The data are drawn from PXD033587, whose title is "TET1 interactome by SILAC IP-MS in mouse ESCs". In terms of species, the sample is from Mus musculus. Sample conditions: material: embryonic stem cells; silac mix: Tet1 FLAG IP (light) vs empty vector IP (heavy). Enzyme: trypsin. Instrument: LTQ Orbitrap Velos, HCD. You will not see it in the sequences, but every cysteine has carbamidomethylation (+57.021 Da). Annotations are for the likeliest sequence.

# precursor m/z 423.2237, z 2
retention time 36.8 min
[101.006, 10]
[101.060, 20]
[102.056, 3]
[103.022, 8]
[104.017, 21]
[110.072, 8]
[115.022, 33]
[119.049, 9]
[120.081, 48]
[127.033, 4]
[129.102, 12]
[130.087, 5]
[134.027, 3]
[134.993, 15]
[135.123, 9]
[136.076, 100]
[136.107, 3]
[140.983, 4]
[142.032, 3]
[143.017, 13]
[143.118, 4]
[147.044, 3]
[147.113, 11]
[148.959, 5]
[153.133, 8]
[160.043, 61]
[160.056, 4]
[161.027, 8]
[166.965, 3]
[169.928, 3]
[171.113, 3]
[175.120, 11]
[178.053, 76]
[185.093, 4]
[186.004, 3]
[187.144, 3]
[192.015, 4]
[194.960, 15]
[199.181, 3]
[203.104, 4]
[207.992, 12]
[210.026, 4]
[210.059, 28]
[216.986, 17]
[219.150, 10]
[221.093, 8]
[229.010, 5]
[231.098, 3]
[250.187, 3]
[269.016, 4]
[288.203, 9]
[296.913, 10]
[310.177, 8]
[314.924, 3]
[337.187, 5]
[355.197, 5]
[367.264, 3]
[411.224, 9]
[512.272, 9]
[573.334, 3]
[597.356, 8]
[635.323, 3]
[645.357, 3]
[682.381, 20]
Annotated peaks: y1-H2O at 129.102, y1-NH3 at 130.087, immonium Y at 136.076, y1 at 147.113, b2 at 221.093, y2 at 310.177, y3 at 411.224, y4 at 512.272, y6 at 682.381
Candidate: YGLTTYK
Confidence in the match: 99%
Modifications: none
Chemical formula: C40H60N8O12
Residues the ladder does not order: none